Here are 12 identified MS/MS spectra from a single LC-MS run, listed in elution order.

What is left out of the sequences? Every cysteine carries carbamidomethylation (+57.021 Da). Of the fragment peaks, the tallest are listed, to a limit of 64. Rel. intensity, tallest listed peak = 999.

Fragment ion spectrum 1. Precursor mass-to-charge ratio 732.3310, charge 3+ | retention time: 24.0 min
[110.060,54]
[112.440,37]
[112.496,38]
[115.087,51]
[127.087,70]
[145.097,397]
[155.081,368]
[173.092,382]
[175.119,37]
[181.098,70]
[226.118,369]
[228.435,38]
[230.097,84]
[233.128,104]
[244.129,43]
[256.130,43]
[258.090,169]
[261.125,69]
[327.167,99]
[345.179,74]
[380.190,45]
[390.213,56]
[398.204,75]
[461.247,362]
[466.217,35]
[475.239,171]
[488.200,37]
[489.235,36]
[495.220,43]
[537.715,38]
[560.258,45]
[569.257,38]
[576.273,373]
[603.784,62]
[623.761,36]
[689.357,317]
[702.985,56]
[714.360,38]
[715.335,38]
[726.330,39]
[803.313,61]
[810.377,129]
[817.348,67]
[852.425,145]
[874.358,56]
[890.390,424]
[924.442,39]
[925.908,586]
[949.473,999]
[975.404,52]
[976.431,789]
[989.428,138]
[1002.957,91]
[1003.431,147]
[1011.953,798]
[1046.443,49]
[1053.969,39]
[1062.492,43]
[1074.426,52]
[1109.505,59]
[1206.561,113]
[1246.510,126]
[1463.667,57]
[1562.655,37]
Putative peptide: ATATACRPCPCPYIDASQR
Conf.: 0.99
Precursor error: -0.3 ppm
Share of listed intensity explained: 87%
Protein's organism: Rattus norvegicus
Measured neutral mass: 2193.971 Da
Fragment annotation: 175.12 y1, 390.21 y3, 461.25 y4, 576.27 y5, 689.36 y6, 852.43 y7, 949.47 y8, 475.24 y8++, 1109.51 y9, 1206.56 y10, 603.78 y10++, 810.38 y13++, 890.39 y14++, 925.91 y15++, 976.43 y16++, 1011.95 y17++, 173.09 b2, 244.13 b3, 345.18 b4, 989.43 b9, 495.22 b9++, 1246.51 b11, 623.76 b11++, 1002.96 y17-H2O++, 1003.43 y17-NH3++, 1053.97 y18-NH3++, 155.08 b2-H2O, 226.12 b3-H2O, 327.17 b4-H2O, 398.20 b5-H2O, 145.10 a2, 726.33 prec-H2O+++, 230.10 int. PC-CO, 233.13 int. PY-CO, 258.09 int. PC, 261.13 int. PY, 489.24 int. PYID

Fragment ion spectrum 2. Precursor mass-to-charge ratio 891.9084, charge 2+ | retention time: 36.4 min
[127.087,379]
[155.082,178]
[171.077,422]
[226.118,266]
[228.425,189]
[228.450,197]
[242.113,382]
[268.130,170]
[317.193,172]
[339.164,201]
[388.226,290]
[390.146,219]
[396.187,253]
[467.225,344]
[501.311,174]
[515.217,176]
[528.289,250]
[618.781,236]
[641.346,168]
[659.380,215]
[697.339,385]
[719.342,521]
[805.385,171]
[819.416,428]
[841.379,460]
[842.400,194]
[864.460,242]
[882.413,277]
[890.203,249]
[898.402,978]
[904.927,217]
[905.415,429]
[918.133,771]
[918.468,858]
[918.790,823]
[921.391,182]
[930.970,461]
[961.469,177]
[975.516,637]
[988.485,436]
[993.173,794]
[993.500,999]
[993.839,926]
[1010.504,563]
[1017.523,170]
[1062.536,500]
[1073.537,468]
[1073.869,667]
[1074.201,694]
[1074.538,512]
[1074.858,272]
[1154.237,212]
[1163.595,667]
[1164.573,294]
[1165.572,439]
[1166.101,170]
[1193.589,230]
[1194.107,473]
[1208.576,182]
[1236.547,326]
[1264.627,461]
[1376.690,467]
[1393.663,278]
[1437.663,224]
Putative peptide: NAGM[+15.9949]ETTSGVCSALAAAR
Conf.: 0.99
Precursor error: -0.8 ppm
Share of listed intensity explained: 21%
Protein's organism: Rattus norvegicus
Measured neutral mass: 1781.802 Da
Fragment annotation: 317.19 y3, 388.23 y4, 501.31 y5, 659.38 y7, 819.42 y8, 918.47 y9, 975.52 y10, 1062.54 y11, 1163.60 y12, 1264.63 y13, 1393.66 y14, 697.34 y14++, 390.15 b4

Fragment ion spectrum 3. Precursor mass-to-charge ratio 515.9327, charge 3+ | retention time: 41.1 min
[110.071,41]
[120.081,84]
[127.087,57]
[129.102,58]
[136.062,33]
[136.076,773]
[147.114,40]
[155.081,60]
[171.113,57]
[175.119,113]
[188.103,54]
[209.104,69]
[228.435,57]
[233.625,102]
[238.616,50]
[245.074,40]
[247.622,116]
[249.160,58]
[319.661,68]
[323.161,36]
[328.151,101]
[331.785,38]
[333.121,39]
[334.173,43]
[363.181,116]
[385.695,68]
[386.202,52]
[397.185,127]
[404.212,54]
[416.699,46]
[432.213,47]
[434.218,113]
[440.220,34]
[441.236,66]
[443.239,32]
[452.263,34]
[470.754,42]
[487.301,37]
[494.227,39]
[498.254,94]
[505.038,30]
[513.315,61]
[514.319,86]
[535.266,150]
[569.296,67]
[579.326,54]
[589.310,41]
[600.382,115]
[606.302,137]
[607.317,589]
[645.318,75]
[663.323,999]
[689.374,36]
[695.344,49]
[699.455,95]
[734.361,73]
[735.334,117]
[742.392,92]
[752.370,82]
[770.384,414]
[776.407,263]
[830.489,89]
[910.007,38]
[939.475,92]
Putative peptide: HASTPLYLGATAGMR
Conf.: 0.99
Precursor error: -0.4 ppm
Share of listed intensity explained: 67%
Measured neutral mass: 1544.776 Da
Fragment annotation: 175.12 y1, 363.18 y3, 434.22 y4, 535.27 y5, 606.30 y6, 663.32 y7, 776.41 y8, 939.48 y9, 209.10 b2, 397.19 b4, 247.62 b5++, 607.32 b6, 770.38 b7, 385.70 b7++, 470.75 b9++, 645.32 y7-H2O, 323.16 y7-H2O++, 238.62 b5-H2O++, 589.31 b6-H2O, 752.37 b7-H2O, 579.33 a6, 742.39 a7, 171.11 int. LG, 110.07 H immonium, 136.08 Y immonium

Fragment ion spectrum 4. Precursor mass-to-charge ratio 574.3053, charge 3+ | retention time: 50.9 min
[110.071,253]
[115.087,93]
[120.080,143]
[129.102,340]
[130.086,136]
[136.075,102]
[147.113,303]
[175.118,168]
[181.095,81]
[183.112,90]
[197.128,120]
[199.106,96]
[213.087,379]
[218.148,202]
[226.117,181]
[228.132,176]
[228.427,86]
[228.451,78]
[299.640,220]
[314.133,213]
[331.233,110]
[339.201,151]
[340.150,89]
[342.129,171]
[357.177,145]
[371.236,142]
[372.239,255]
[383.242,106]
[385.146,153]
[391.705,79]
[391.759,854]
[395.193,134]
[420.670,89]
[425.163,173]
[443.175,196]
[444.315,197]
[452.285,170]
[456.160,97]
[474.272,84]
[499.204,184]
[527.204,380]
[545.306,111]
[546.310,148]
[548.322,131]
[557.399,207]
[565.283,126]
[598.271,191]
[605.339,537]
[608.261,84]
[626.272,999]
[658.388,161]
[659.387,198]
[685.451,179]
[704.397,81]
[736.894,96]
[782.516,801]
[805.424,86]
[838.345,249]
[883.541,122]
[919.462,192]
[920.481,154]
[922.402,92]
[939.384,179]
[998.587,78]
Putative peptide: GTCHAVPDTPQILLAK
Conf.: 0.99
Precursor error: -2.2 ppm
Share of listed intensity explained: 61%
Measured neutral mass: 1719.894 Da
Fragment annotation: 147.11 y1, 218.15 y2, 331.23 y3, 444.32 y4, 557.40 y5, 685.45 y6, 782.52 y7, 391.76 y7++, 998.59 y9, 548.32 y10++, 456.16 b4, 527.20 b5, 626.27 b6, 838.35 b8, 939.38 b9, 129.10 y1-H2O, 130.09 y1-NH3, 383.24 y7-NH3++, 608.26 b6-H2O, 499.20 a5, 598.27 a6, 181.10 int. TP-H2O, 197.13 int. VP, 199.11 int. TP, 213.09 int. PD, 226.12 int. PQ, 314.13 int. PDT, 339.20 int. PQI, 452.29 int. PQIL, 110.07 H immonium

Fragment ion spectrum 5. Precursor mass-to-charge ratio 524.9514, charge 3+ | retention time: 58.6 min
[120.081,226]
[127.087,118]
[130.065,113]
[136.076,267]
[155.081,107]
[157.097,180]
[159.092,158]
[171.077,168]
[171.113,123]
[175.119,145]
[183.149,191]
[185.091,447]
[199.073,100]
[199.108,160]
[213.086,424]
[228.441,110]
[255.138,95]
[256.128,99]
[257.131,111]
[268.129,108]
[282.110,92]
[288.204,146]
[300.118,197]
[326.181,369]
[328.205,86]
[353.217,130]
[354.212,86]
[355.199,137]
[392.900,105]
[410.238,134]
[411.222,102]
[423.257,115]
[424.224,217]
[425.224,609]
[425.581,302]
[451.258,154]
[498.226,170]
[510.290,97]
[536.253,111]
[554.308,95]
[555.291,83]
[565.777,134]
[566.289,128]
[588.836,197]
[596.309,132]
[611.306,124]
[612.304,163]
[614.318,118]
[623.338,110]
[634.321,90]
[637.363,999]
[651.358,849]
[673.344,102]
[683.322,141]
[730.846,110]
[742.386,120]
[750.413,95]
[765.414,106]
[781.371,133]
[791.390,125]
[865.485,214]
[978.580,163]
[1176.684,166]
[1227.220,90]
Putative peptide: DPSPPTITIPHELR
Conf.: 0.99
Precursor error: +1.0 ppm
Share of listed intensity explained: 44%
Protein's organism: Rattus norvegicus
Measured neutral mass: 1571.832 Da
Fragment annotation: 175.12 y1, 288.20 y2, 554.31 y4, 651.36 y5, 326.18 y5++, 865.49 y7, 978.58 y8, 1176.68 y10, 588.84 y10++, 637.36 y11++, 213.09 b2, 300.12 b3, 634.32 y5-NH3, 282.11 b3-H2O, 791.39 b8-H2O, 185.09 a2, 171.11 int. PT-CO, 199.11 int. PT, 510.29 int. PPTIT

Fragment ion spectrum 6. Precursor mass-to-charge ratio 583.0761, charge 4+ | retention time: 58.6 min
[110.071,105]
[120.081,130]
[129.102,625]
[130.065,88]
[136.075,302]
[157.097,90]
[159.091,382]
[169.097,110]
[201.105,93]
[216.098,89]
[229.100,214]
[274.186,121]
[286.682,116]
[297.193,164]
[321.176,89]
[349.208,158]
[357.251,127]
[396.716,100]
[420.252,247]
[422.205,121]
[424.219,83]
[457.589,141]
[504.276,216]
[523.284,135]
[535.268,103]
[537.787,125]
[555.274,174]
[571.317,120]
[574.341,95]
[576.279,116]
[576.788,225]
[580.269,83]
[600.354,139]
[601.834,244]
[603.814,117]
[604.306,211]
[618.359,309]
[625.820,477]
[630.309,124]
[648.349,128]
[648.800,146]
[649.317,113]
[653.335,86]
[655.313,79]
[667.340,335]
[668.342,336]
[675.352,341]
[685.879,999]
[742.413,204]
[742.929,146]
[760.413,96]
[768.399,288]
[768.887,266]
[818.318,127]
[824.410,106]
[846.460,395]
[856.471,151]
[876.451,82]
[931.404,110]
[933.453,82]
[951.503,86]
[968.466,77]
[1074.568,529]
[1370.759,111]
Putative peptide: KPPPPTPMIPAKPSEIIDVSSK
Conf.: 0.90
Precursor error: -0.4 ppm
Share of listed intensity explained: 41%
Measured neutral mass: 2328.275 Da
Fragment annotation: 321.18 y3, 420.25 y4, 535.27 y5, 648.35 y6, 1074.57 y10, 537.79 y10++, 601.83 y11++, 1370.76 y13, 685.88 y13++, 457.59 y13+++, 742.41 y14++, 856.47 y16++, 571.32 y16+++, 618.36 b6, 846.46 b8, 129.10 y1-H2O, 600.35 b6-H2O, 349.21 b7-H2O++, 297.19 int. PAK

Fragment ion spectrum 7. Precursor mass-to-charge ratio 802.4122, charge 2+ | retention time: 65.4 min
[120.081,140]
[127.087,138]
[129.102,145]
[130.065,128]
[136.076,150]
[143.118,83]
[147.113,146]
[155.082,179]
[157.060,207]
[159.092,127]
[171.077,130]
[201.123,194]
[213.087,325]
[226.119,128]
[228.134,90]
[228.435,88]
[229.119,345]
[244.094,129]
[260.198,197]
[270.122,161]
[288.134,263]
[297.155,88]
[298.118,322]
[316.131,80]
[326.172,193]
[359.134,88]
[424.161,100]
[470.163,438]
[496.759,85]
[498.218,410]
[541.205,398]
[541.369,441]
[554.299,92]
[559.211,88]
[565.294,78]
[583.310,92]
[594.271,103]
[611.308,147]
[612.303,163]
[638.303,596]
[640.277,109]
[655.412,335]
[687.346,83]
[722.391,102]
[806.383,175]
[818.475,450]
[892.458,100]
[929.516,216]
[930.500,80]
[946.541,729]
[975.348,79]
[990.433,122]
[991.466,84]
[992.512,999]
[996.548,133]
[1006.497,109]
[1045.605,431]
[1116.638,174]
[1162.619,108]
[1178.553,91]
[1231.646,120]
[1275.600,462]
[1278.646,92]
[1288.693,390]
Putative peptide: EWGDAVQYNPAIIK
Conf.: 0.99
Precursor error: +3.5 ppm
Share of listed intensity explained: 46%
Protein's organism: Rattus norvegicus
Measured neutral mass: 1602.810 Da
Fragment annotation: 147.11 y1, 260.20 y2, 541.37 y5, 655.41 y6, 818.48 y7, 946.54 y8, 1045.61 y9, 1116.64 y10, 1231.65 y11, 1288.69 y12, 316.13 b2, 559.21 b5, 129.10 y1-H2O, 929.52 y8-NH3, 298.12 b2-H2O, 470.16 b4-H2O, 541.21 b5-H2O, 640.28 b6-H2O, 288.13 a2, 228.13 int. VQ, 244.09 int. GDA, 359.13 int. WGD, 136.08 Y immonium, 159.09 W immonium

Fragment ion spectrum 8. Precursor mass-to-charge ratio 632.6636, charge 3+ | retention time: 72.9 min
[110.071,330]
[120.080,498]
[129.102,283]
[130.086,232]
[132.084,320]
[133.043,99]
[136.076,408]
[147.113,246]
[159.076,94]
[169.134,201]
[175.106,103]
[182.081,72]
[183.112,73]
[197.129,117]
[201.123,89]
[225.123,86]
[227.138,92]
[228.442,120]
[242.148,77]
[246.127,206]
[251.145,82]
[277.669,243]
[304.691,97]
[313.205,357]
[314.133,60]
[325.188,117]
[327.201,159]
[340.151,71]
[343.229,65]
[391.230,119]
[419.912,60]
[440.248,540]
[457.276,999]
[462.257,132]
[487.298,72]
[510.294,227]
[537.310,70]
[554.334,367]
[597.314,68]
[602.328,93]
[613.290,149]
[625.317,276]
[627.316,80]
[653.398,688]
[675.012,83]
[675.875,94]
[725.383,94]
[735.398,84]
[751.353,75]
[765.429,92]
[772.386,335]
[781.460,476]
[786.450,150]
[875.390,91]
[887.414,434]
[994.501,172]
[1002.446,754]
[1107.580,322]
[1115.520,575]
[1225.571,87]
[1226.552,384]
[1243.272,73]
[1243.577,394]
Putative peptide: KLTNPVQLDDFDSYIK
Conf.: 0.99
Precursor error: +0.7 ppm
Share of listed intensity explained: 72%
Measured neutral mass: 1894.969 Da
Fragment annotation: 147.11 y1, 510.29 y4, 625.32 y5, 772.39 y6, 887.41 y7, 1002.45 y8, 1115.52 y9, 1243.58 y10, 343.23 b3, 457.28 b4, 554.33 b5, 277.67 b5++, 653.40 b6, 327.20 b6++, 781.46 b7, 391.23 b7++, 129.10 y1-H2O, 130.09 y1-NH3, 1225.57 y10-H2O, 1226.55 y10-NH3, 613.29 y10-H2O++, 440.25 b4-NH3, 537.31 b5-NH3, 1107.58 b10-NH3, 169.13 int. PV-CO, 197.13 int. PV, 242.15 int. QL, 325.19 int. PVQ, 120.08 F immonium, 136.08 Y immonium

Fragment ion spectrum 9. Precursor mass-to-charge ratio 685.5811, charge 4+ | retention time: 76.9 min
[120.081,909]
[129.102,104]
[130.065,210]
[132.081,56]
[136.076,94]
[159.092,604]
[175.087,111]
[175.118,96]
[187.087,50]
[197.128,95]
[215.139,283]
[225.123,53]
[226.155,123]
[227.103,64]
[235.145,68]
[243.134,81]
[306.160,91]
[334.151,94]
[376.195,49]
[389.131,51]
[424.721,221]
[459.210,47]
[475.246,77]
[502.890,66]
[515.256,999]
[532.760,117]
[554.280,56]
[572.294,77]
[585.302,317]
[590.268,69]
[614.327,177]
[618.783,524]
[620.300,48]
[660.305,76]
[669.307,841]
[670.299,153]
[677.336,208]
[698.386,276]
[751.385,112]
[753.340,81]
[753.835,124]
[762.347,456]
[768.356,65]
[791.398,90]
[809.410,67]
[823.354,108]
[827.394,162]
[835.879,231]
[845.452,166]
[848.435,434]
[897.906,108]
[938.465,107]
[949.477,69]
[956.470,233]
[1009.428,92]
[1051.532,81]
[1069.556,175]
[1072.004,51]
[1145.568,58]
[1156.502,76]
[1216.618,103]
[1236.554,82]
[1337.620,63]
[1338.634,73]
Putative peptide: EIEPKPDFIFWTGDDTPHVPNER
Conf.: 0.99
Precursor error: -0.9 ppm
Share of listed intensity explained: 79%
Measured neutral mass: 2738.295 Da
Fragment annotation: 175.12 y1, 515.26 y4, 614.33 y5, 751.39 y6, 376.20 y6++, 848.44 y7, 424.72 y7++, 949.48 y8, 475.25 y8++, 532.76 y9++, 590.27 y10++, 1236.55 y11, 618.78 y11++, 1337.62 y12, 669.31 y12++, 762.35 y13++, 835.88 y14++, 1072.00 y18++, 243.13 b2, 809.41 b7, 956.47 b8, 1069.56 b9, 1216.62 b10, 660.31 y12-H2O++, 753.34 y13-H2O++, 753.84 y13-NH3++, 225.12 b2-H2O, 791.40 b7-H2O, 938.47 b8-H2O, 1051.53 b9-H2O, 215.14 a2, 197.13 int. VP, 226.16 int. PK, 227.10 int. EP, 389.13 int. TGDD, 585.30 int. PKPDF, 698.39 int. PKPDFI, 120.08 F immonium, 159.09 W immonium, 1338.63 y12 isotope

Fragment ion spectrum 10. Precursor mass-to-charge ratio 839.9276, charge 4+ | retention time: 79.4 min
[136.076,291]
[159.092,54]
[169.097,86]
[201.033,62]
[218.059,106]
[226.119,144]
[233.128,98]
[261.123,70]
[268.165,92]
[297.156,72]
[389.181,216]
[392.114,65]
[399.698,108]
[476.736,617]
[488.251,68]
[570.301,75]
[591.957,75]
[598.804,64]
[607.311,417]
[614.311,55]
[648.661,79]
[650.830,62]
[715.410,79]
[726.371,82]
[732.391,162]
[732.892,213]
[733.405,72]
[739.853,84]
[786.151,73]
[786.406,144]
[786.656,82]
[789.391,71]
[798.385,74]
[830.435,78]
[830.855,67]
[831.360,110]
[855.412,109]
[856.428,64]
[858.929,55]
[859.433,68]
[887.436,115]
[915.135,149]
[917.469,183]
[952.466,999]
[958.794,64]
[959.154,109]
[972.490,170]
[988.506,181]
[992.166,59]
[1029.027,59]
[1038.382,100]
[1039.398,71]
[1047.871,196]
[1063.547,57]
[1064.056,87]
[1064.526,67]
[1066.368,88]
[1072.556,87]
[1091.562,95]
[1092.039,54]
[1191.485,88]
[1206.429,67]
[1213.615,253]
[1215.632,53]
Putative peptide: M[+15.9949]EDPATGIAHVHTVLQGLGLSPQASDAELVQR
Conf.: 0.90
Precursor error: -0.5 ppm
Share of listed intensity explained: 30%
Protein's organism: Rattus norvegicus
Measured neutral mass: 3355.681 Da
Fragment annotation: 715.41 y6, 830.44 y7, 917.47 y8, 988.51 y9, 1213.62 y11, 607.31 y11++, 650.83 y12++, 392.11 b3, 831.36 b8, 858.93 b16++, 887.44 b17++, 591.96 b17+++, 972.49 b19++, 648.66 b19+++, 1029.03 b20++, 1072.56 b21++, 598.80 y11-NH3++, 1063.55 b21-H2O++, 297.16 int. PQA, 859.43 b16++ isotope, 1064.06 b21-H2O++ isotope

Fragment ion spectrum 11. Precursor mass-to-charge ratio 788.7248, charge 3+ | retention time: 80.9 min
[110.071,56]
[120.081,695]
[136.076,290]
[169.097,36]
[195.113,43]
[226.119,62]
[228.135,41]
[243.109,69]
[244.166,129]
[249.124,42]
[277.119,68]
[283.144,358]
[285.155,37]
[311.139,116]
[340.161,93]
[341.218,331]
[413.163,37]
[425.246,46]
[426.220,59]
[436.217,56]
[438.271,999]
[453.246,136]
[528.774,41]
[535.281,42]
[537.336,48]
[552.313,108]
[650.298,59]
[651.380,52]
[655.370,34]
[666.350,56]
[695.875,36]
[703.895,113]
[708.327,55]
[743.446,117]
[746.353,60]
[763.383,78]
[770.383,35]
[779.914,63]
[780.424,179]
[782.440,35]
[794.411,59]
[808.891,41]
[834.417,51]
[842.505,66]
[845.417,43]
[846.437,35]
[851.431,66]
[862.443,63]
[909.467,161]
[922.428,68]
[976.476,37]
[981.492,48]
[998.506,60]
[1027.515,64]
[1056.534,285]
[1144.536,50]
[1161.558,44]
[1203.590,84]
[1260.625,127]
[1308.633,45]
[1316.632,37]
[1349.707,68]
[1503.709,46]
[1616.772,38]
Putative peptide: YFPAGNIVNQGFFEENVPPPK
Conf.: 0.99
Precursor error: -2.6 ppm
Share of listed intensity explained: 77%
Protein's organism: Rattus norvegicus
Measured neutral mass: 2363.153 Da
Fragment annotation: 244.17 y2, 341.22 y3, 438.27 y4, 537.34 y5, 651.38 y6, 780.42 y7, 909.47 y8, 1056.53 y9, 528.77 y9++, 1203.59 y10, 1260.63 y11, 1027.52 y19++, 311.14 b2, 650.30 b6, 763.38 b7, 862.44 b8, 976.48 b9, 1161.56 b11, 1308.63 b12, 746.35 b7-NH3, 845.42 b8-NH3, 1144.54 b11-NH3, 283.14 a2, 169.10 int. PA, 195.11 int. PP, 226.12 int. PAG, 228.14 int. NI, 243.11 int. NQ, 249.12 int. FE-CO, 277.12 int. FE, 285.16 int. GNI, 340.16 int. PAGN, 453.25 int. PAGNI, 552.31 int. PAGNIV, 120.08 F immonium, 136.08 Y immonium

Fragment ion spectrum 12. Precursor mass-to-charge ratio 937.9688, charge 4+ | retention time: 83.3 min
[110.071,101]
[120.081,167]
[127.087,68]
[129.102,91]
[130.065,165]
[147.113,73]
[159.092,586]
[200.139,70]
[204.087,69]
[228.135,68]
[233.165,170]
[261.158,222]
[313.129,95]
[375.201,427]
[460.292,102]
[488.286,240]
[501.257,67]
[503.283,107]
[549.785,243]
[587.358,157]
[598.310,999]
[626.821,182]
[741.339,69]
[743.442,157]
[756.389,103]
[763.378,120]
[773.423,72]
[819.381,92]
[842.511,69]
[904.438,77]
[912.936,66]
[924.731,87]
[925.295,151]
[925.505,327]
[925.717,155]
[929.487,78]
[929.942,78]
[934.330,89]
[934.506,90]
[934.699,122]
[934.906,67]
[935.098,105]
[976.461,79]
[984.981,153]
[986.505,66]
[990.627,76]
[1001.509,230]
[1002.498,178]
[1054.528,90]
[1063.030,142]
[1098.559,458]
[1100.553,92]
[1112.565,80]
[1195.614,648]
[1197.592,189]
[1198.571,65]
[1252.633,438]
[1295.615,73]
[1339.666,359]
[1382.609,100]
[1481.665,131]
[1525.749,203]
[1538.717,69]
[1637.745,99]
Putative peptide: LFNLVGEPSIHCTSIDGQVGVWSGPPPQCIELNK
Conf.: 0.90
Precursor error: +1.9 ppm
Share of listed intensity explained: 68%
Measured neutral mass: 3747.846 Da
Fragment annotation: 147.11 y1, 503.28 y4, 1001.51 y8, 501.26 y8++, 1098.56 y9, 549.79 y9++, 1195.61 y10, 598.31 y10++, 1252.63 y11, 626.82 y11++, 1339.67 y12, 1525.75 y13, 763.38 y13++, 261.16 b2, 375.20 b3, 488.29 b4, 587.36 b5, 773.42 b7, 984.98 b18++, 1063.03 b20++, 1112.57 b21++, 129.10 y1-H2O, 756.39 b7-NH3, 1538.72 b14-NH3, 976.46 b18-NH3++, 233.17 a2, 460.29 a4, 200.14 int. NL-CO, 228.14 int. NL, 110.07 H immonium, 120.08 F immonium, 159.09 W immonium

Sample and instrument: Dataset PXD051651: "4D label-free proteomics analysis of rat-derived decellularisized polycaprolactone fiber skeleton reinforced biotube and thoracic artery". The specimen is from Rattus norvegicus. Recorded for this sample: material: decellularized polycaprolactone fiber reinforced biotube. Proteins were digested with trypsin. Instrument = Orbitrap Fusion; fragmentation = HCD.